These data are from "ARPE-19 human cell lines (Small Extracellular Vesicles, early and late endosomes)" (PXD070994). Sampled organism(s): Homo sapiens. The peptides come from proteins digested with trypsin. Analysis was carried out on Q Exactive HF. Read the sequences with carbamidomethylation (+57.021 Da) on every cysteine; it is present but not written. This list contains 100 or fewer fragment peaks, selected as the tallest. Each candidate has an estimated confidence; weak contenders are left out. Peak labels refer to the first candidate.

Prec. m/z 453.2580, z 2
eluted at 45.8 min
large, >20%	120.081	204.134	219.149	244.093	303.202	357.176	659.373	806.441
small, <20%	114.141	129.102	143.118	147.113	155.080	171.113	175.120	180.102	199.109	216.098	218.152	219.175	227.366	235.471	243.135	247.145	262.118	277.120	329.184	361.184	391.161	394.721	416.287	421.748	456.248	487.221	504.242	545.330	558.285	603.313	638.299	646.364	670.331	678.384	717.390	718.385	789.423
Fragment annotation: 147.113 (y(1)), 204.134 (y(2)), 303.202 (y(3)), 416.287 (y(4)), 545.330 (y(5)), 659.373 (y(6)), 806.441 (y(7)), 247.145 (b(2)), 361.184 (b(3)), 603.313 (b(5)), 129.102 (y(1)-H2O), 394.721 (y(7)-H2O 2+), 219.149 (a(2)), 216.098 (internal NE-CO), 243.135 (internal EL), 244.093 (internal NE), 262.118 (internal FN), 357.176 (internal NEL), 391.161 (internal FNE), 456.248 (internal NELV), 504.242 (internal FNEL), 120.081 (immonium F)
Leading candidate: VFNELVGK, probability 99%
Monoisotopic mass: 904.5018 Da | Bond coverage: 7 of 7 | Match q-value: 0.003 | Source protein: Integrin beta-1 (ITGB1, P05556) | Position in protein: 231-238 | Species: Homo sapiens